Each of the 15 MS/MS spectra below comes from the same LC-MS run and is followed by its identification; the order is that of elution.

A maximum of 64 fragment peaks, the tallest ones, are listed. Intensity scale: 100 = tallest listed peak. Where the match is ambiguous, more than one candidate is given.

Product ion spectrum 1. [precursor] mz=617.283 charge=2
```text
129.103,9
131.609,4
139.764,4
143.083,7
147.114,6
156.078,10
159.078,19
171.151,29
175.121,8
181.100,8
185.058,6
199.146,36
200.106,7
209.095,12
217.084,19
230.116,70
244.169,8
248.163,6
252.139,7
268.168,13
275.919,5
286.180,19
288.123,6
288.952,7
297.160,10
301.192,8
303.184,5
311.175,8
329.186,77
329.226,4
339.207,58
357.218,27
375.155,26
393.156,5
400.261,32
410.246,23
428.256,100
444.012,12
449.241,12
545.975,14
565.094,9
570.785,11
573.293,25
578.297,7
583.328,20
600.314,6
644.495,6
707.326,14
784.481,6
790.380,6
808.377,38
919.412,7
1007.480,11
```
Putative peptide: EPAQTEESNTK
Estimated probability: 90%
Formula: C49H80N14O23 | Matched intensity: 13% | Bonds covered: 6 of 10 | Measured neutral mass: 1232.551 Da
Identified fragments: y1-H2O at 129.103, y1 at 147.114, b2-H2O at 209.095, y2 at 248.163, y4 at 449.241, y6 at 707.326, y7 at 808.377, y8-NH3 at 919.412, y9 at 1007.480

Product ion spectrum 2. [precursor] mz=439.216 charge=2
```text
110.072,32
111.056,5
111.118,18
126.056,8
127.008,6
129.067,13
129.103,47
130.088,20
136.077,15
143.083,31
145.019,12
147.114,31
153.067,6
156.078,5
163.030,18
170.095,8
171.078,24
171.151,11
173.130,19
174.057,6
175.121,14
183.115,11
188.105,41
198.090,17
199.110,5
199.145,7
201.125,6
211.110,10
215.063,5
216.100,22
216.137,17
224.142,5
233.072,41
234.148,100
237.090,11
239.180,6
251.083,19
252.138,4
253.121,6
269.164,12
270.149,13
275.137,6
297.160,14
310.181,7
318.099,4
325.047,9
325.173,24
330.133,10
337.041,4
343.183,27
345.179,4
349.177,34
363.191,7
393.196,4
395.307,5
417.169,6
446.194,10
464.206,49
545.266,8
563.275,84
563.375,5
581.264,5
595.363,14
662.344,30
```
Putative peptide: NTVVDDSK
Estimated probability: 99%
Formula: C35H60N10O16 | Matched intensity: 55% | Bonds covered: 6 of 7 | Measured neutral mass: 876.417 Da
Identified fragments: y1-H2O at 129.103, y1-NH3 at 130.088, y1 at 147.114, VV-CO internal at 171.151, TV-CO internal at 173.130, TV-H2O internal at 183.115, a2 at 188.105, b2-H2O at 198.090, VV internal at 199.145, TV internal at 201.125, b2 at 216.100, y2-H2O at 216.137, y2 at 234.148, b3-H2O at 297.160, DDS internal at 318.099, VDD internal at 330.133, y3 at 349.177, VDDS internal at 417.169, y4-H2O at 446.194, y4 at 464.206, y5-H2O at 545.266, y5 at 563.275, y6 at 662.344

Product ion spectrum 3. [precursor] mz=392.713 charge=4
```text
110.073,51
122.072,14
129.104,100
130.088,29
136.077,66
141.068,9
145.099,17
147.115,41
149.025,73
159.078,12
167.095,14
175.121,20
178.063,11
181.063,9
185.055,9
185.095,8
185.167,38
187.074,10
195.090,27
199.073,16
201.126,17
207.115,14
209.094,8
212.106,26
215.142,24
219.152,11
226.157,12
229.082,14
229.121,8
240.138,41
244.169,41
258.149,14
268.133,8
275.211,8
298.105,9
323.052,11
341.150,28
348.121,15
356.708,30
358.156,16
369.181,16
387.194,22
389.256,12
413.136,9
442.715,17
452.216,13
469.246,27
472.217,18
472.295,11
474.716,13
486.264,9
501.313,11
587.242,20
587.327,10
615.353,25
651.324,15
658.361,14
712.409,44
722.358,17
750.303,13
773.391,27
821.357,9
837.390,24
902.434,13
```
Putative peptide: VEKEPTTAPNEKPK
Estimated probability: 99%
Formula: C68H114N18O24 | Matched intensity: 28% | Bonds covered: 7 of 13 | Measured neutral mass: 1566.823 Da
Identified fragments: y1-H2O at 129.104, y1-NH3 at 130.088, y1 at 147.115, a2 at 201.126, y2-H2O at 226.157, b2 at 229.121, y2 at 244.169, y6^2 at 356.708, b4 at 486.264, y4 at 501.313, y5 at 615.353, y6 at 712.409
Probably co-isolated: VLEDADM[Oxidation]NKK/3 at m/z 393.53, with y2 at 275.211, y3 at 389.256, y5 at 651.324, y6 at 722.358, y7 at 837.390

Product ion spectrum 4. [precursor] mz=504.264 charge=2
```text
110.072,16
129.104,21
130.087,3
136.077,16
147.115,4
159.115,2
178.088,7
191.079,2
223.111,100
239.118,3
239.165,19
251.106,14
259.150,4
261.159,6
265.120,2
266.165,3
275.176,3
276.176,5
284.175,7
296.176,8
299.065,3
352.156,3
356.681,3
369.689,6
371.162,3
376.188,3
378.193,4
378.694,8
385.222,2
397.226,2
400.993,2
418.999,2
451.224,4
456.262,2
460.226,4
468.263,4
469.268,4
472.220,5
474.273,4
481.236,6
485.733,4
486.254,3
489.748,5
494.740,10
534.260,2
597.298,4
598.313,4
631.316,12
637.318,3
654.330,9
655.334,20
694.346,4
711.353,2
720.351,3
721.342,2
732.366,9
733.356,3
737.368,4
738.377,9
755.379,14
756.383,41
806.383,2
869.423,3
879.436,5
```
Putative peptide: KFTPSADNK
Estimated probability: 90%
Formula: C44H70N12O15 | Matched intensity: 16% | Bonds covered: 7 of 8 | Measured neutral mass: 1006.513 Da
Identified fragments: y1-H2O at 129.104, y1-NH3 at 130.087, y1 at 147.115, b2-NH3 at 259.150, y2 at 261.159, b2 at 276.176, y3 at 376.188, b4-H2O at 456.262, b4 at 474.273, y5 at 534.260, y6 at 631.316, y7 at 732.366, y8 at 879.436

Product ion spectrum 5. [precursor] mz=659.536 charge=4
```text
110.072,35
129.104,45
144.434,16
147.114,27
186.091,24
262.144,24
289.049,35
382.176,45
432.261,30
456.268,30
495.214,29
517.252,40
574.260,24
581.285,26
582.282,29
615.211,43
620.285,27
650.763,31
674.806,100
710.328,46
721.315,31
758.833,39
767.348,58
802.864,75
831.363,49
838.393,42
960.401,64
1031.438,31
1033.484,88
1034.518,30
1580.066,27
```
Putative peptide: KDNSEQEEAANAGEEPSKSEDNEK
Estimated probability: 90%
Formula: C103H163N31O50 | Matched intensity: 63% | Bonds covered: 10 of 23 | Measured neutral mass: 2634.115 Da
Identified fragments: y1-H2O at 129.104, y1 at 147.114, AN internal at 186.091, y9^2 at 517.252, b5 at 574.260, y12^2 at 674.806, y13^2 at 710.328, y6 at 721.315, y14-NH3^2 at 758.833, y14^2 at 767.348, y15^2 at 802.864, b7 at 831.363, y16^2 at 838.393, b8 at 960.401, b9 at 1031.438, y9 at 1033.484

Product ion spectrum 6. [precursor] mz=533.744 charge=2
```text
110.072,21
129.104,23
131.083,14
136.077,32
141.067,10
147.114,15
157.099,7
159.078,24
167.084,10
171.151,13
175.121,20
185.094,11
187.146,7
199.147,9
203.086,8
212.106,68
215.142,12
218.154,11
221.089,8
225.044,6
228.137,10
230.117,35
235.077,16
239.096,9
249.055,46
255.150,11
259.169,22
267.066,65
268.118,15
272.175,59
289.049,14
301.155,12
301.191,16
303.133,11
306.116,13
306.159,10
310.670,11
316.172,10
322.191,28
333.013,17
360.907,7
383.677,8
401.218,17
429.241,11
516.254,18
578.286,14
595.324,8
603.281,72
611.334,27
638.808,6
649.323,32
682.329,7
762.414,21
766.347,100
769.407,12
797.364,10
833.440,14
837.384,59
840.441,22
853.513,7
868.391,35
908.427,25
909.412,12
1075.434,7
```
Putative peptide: ASAAYSDEPR
Estimated probability: 99%
Formula: C44H67N13O18 | Matched intensity: 43% | Bonds covered: 7 of 9 | Measured neutral mass: 1065.473 Da
Identified fragments: a2 at 131.083, immonium Y at 136.077, b2-H2O at 141.067, b2 at 159.078, y1 at 175.121, b3-H2O at 212.106, b3 at 230.117, y2-NH3 at 255.150, y2 at 272.175, b4 at 301.155, y6^2 at 383.677, y3 at 401.218, y5 at 603.281, y6 at 766.347, y7 at 837.384, y8 at 908.427

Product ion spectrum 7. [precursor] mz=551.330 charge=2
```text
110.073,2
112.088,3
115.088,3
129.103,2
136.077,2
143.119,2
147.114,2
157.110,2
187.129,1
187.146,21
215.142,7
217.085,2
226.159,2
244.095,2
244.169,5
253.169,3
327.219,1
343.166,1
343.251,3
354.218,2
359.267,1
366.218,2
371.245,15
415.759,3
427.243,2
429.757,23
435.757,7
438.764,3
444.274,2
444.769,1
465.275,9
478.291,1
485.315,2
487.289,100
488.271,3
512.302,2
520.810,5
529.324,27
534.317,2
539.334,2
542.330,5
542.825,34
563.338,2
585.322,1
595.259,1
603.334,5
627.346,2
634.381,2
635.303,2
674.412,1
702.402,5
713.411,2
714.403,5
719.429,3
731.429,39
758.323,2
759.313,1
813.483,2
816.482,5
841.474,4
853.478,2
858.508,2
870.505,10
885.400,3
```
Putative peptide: TIRPAYRPK
Estimated probability: 99%
Formula: C50H84N16O12 | Matched intensity: 50% | Bonds covered: 7 of 8 | Measured neutral mass: 1100.645 Da
Identified fragments: immonium R-NH3 at 112.088, y1-H2O at 129.103, immonium Y at 136.077, y1 at 147.114, a2 at 187.146, b2 at 215.142, y2-H2O at 226.159, y2 at 244.169, a3 at 343.251, b3-NH3 at 354.218, y6^2 at 366.218, b3 at 371.245, b7^2 at 429.757, y7-NH3^2 at 435.757, y7^2 at 444.274, RPAY internal at 488.271, b5 at 539.334, p-H2O^2 at 542.330, p-NH3^2 at 542.825, y4 at 563.338, PAYRP internal at 585.322, y5 at 634.381, b6 at 702.402, y6-NH3 at 714.403, y6 at 731.429, b7-NH3 at 841.474, b7 at 858.508, y7-NH3 at 870.505

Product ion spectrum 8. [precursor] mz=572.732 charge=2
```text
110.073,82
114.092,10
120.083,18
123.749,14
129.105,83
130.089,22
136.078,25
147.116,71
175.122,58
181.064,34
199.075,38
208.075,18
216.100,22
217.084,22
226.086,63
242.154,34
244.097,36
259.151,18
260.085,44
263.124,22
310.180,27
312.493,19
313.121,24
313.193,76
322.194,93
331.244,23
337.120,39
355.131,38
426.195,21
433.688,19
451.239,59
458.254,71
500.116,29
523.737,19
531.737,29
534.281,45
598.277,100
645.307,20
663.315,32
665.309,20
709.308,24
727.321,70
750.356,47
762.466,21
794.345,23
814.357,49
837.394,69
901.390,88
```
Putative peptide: ENSSEM[Oxidation]EFR
Estimated probability: 99%
Formula: C45H69N13O20S | Matched intensity: 45% | Bonds covered: 7 of 8 | Measured neutral mass: 1143.449 Da
Identified fragments: immonium F at 120.083, y1 at 175.122, a2 at 216.100, b2-H2O at 226.086, b2 at 244.097, b3-H2O at 313.121, y2 at 322.194, y3 at 451.239, y4-CH4SO at 534.281, y4 at 598.277, y5-H2O at 709.308, y5 at 727.321, y6-CH4SO at 750.356, y6 at 814.357, y7-CH4SO at 837.394, y7 at 901.390

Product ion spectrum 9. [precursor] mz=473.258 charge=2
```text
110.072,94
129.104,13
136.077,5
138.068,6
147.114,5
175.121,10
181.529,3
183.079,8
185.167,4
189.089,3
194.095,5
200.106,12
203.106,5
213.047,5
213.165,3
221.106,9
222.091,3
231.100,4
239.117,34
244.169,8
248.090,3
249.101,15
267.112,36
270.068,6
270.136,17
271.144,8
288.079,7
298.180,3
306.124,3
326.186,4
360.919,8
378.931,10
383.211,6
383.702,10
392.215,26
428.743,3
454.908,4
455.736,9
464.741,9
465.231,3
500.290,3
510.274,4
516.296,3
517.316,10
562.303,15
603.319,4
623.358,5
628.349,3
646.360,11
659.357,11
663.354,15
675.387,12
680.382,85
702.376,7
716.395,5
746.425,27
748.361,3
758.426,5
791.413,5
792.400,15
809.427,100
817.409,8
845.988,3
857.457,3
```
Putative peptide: AQALSSVNR
Estimated probability: 90%
Formula: C38H68N14O14 | Matched intensity: 12% | Bonds covered: 4 of 8 | Measured neutral mass: 944.501 Da
Identified fragments: y1 at 175.121, b2-NH3 at 183.079, b2 at 200.106, b3 at 271.144, y8-H2O^2 at 428.743, y5 at 562.303, y6 at 675.387, y7 at 746.425, y8-NH3 at 857.457

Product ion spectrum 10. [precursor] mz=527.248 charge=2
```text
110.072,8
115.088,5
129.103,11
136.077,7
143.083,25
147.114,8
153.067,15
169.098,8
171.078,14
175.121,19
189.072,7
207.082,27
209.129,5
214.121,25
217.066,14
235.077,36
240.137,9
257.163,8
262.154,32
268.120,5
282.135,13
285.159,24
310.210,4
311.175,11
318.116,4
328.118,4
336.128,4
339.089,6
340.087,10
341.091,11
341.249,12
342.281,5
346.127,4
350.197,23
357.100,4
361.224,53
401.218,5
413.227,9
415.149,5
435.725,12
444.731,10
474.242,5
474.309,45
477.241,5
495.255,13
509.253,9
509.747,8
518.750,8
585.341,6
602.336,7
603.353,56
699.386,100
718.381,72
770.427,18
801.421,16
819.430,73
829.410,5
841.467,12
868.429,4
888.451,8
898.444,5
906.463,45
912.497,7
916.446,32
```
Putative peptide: M[Oxidation]STDEIVSR
Estimated probability: 99%
Formula: C41H72N12O18S | Matched intensity: 52% | Bonds covered: 8 of 8 | Measured neutral mass: 1052.481 Da
Identified fragments: b2-CH4SO at 171.078, y1 at 175.121, a2 at 207.082, b2-H2O at 217.066, b2 at 235.077, y2 at 262.154, b3-H2O at 318.116, TDE-H2O internal at 328.118, b3 at 336.128, TDE internal at 346.127, y3 at 361.224, y8-H2O^2 at 444.731, y4 at 474.309, p-CH4SO^2 at 495.255, y5-H2O at 585.341, y5 at 603.353, y6 at 718.381, y7-H2O at 801.421, y7 at 819.430, y8-H2O at 888.451, y8 at 906.463

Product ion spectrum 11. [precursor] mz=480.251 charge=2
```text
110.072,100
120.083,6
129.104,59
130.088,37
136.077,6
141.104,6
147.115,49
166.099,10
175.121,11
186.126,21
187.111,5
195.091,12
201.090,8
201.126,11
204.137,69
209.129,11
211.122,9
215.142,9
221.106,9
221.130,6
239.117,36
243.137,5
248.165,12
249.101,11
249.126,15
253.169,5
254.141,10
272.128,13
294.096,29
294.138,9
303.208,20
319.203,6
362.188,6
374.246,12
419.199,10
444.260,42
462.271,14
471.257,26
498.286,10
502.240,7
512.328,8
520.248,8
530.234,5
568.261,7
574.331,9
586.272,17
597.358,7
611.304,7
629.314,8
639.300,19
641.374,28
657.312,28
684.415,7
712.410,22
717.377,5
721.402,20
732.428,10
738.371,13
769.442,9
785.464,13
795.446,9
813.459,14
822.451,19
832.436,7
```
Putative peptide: HTFAEAVGK
Estimated probability: 99%
Formula: C43H66N12O13 | Matched intensity: 62% | Bonds covered: 7 of 8 | Measured neutral mass: 958.487 Da
Identified fragments: immonium H at 110.072, immonium F at 120.083, y1-H2O at 129.104, y1-NH3 at 130.088, y1 at 147.115, y2-H2O at 186.126, y2-NH3 at 187.111, AE internal at 201.090, y2 at 204.137, a2 at 211.122, b2-H2O at 221.106, TF-CO internal at 221.130, b2 at 239.117, TF internal at 249.126, AEA internal at 272.128, y3 at 303.208, y4 at 374.246, FAEA internal at 419.199, p-H2O^2 at 471.257, b5-H2O at 568.261, y6 at 574.331, b5 at 586.272, a6 at 629.314, b6-H2O at 639.300, b6 at 657.312, y7 at 721.402, b7-H2O at 738.371, y8 at 822.451

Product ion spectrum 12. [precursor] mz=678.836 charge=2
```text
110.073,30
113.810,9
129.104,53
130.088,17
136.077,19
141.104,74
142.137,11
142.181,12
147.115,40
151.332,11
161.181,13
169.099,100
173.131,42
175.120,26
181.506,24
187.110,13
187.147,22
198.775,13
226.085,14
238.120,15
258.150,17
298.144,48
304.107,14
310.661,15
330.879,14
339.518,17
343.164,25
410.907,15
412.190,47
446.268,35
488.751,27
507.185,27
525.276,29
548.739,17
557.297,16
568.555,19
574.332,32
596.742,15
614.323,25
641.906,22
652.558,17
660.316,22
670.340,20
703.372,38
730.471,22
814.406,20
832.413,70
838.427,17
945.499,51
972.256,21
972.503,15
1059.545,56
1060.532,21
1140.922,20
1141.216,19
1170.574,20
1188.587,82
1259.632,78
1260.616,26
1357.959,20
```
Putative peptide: PAENLEEQGLEK
Estimated probability: 99%
Formula: C57H93N15O23 | Matched intensity: 56% | Bonds covered: 9 of 11 | Measured neutral mass: 1355.657 Da
Identified fragments: y1-H2O at 129.104, y1-NH3 at 130.088, a2 at 141.104, y1 at 147.115, b2 at 169.099, y2-H2O at 258.150, b3 at 298.144, b4 at 412.190, y4 at 446.268, b5 at 525.276, y5-NH3 at 557.297, y5 at 574.332, p-NH3^2 at 670.340, y6 at 703.372, y7-H2O at 814.406, y7 at 832.413, y8 at 945.499, y9 at 1059.545, y10-H2O at 1170.574, y10 at 1188.587, y11 at 1259.632

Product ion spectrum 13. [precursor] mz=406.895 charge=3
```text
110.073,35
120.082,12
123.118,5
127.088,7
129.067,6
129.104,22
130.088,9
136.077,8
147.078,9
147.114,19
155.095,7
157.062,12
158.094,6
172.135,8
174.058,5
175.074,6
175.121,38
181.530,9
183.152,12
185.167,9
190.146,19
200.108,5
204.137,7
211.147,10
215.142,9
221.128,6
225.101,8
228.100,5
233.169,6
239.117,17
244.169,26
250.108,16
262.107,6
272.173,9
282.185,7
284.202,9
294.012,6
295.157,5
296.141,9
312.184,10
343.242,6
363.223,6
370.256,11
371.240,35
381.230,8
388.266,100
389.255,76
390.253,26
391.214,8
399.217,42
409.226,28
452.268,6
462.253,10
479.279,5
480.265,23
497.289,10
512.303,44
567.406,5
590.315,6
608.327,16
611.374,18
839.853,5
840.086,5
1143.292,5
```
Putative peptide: HTGIAQVLSHR
Estimated probability: 99%
Formula: C52H87N19O15 | Matched intensity: 35% | Bonds covered: 9 of 10 | Measured neutral mass: 1217.663 Da
Identified fragments: immonium H at 110.073, y1-NH3 at 158.094, y1 at 175.121, b2 at 239.117, y2-NH3 at 295.157, b3 at 296.141, y2 at 312.184, a4 at 381.230, b4-H2O at 391.214, y3 at 399.217, b4 at 409.226, a5 at 452.268, b5-H2O at 462.253, b5 at 480.265, y4 at 512.303, b6-H2O at 590.315, b6 at 608.327, y5 at 611.374

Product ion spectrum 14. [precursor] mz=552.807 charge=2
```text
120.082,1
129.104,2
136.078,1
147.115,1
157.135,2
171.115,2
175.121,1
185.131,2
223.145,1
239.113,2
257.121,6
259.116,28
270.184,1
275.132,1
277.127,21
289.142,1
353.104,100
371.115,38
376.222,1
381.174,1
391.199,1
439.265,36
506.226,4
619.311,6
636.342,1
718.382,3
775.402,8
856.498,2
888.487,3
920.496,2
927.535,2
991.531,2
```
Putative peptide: IAGNIM[Oxidation]LTQK
Estimated probability: 90%
Formula: C47H85N13O15S | Matched intensity: 8% | Bonds covered: 5 of 9 | Measured neutral mass: 1103.599 Da
Identified fragments: y1-H2O at 129.104, y1 at 147.115, a2 at 157.135, b2 at 185.131, y3 at 376.222, y5-NH3 at 619.311, y5 at 636.342, y8-CH4SO at 856.498, y8 at 920.496, y9-CH4SO at 927.535, y9 at 991.531

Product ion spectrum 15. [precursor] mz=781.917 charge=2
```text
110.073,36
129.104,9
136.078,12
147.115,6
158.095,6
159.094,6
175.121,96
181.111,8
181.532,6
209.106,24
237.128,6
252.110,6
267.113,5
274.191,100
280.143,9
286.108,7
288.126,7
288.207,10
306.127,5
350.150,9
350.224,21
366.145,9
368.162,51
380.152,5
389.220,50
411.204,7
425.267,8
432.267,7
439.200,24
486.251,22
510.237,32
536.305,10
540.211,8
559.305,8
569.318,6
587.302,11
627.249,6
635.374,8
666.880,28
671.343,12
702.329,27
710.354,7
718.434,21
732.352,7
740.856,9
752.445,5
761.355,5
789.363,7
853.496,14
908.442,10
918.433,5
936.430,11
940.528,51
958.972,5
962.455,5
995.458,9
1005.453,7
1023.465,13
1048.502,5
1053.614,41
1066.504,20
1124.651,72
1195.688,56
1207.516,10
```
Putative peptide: TEHAALSTEVVHLR
Estimated probability: 99%
Formula: C67H111N21O22 | Matched intensity: 55% | Bonds covered: 10 of 13 | Measured neutral mass: 1561.819 Da
Identified fragments: immonium H at 110.073, y1-NH3 at 158.095, y1 at 175.121, HA-CO internal at 181.111, HA internal at 209.106, EH internal at 267.113, HAA internal at 280.143, y2 at 288.207, b3-H2O at 350.150, VHL internal at 350.224, b3 at 368.162, a4 at 411.204, y3 at 425.267, b4 at 439.200, b5 at 510.237, y12^2 at 666.880, b7 at 710.354, y6 at 752.445, y7 at 853.496, y8 at 940.528, y9 at 1053.614, y10 at 1124.651, y11 at 1195.688

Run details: The material is from Drosophila melanogaster. The study asks how the ER protein Gore-tex/Osiris23 (Gox) drives nanopore formation in Drosophila olfactory hair cuticle through ER-phagy and endocytosis. Affinity purification mass spectrometry of tagged Gox expressed in S2 cells was used to find interacting proteins, and a PTM analysis mapped Gox ubiquitination sites. Sample conditions: strain: Schneider 2 (S2) cells; material: cultured cells; medium: Sf-900II serum-free medium. The peptides come from proteins digested with trypsin.